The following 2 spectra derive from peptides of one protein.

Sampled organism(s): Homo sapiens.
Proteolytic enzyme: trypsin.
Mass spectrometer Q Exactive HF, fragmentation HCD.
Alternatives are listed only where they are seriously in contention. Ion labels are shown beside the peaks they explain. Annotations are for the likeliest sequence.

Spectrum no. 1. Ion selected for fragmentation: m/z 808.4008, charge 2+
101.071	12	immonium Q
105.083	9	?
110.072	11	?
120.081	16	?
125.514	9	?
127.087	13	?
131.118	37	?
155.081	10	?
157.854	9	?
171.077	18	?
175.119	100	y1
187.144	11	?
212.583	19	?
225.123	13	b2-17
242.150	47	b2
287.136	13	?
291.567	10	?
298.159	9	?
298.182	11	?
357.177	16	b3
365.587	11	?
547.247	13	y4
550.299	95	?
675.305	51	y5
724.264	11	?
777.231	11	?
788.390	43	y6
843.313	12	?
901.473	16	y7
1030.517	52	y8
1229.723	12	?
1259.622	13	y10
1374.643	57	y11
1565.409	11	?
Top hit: LQDTQELLQEENR
Reliability: 99%

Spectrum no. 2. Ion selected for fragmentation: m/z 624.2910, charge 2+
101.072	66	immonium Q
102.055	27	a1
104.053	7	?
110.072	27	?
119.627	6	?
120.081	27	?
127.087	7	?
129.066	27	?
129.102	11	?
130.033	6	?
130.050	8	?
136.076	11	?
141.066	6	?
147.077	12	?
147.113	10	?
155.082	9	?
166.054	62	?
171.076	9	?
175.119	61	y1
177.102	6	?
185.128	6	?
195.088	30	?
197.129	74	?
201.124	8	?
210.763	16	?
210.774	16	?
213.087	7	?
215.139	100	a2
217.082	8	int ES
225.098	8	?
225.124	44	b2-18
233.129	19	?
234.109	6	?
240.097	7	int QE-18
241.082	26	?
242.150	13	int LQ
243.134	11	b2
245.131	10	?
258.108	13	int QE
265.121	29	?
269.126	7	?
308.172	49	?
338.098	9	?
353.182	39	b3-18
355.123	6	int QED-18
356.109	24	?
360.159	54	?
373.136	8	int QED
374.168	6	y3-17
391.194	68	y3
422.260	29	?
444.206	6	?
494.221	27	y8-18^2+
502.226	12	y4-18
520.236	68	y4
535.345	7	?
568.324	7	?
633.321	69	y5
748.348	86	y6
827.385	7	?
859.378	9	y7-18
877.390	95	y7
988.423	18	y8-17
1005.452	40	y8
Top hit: ELQEDLESER
Reliability: 99%

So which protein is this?
Myosin-9 (MYH9, P35579).